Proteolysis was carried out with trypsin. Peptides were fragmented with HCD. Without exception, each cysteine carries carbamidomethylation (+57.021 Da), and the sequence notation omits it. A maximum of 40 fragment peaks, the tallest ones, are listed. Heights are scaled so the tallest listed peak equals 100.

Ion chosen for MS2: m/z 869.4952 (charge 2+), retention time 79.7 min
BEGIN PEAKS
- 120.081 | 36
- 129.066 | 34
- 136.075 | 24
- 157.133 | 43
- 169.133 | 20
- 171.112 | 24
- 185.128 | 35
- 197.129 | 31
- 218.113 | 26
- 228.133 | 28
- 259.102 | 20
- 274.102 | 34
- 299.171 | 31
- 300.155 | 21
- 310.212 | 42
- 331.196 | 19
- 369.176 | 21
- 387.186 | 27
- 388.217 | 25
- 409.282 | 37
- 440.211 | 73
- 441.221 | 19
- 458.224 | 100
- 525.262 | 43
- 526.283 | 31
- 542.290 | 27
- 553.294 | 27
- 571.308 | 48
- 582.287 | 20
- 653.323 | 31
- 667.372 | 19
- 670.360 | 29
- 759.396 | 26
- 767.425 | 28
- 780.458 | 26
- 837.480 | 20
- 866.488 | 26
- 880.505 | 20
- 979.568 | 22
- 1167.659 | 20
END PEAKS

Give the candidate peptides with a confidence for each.
AISADLPVLVSGNIGLGAA
Conf.: probable, 95%
Alternative assignments: none found

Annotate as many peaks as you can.
- y3, 218.11
- y4, 331.20
- y5, 388.22
- y9, 759.40
- y13, 1167.66
- b2, 185.13
- b5, 458.22
- b6, 571.31
- b8, 767.43
- b9, 880.51
- b10, 979.57
- b5-H2O, 440.21
- b6-H2O, 553.29
- a2, 157.13
- int GA, 129.07
- int PV-CO, 169.13
- int IG, 171.11
- int PV, 197.13
- int NI, 228.13
- int SGN, 259.10
- int SAD, 274.10
- int GLGA, 299.17
- int ADL, 300.16
- int LPV, 310.21
- int ISAD, 387.19
- int PVLV, 409.28

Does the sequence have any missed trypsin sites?
No, none.

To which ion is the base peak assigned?
m/z 458.224: b5, the first 5 residues (AISAD), charge 1+.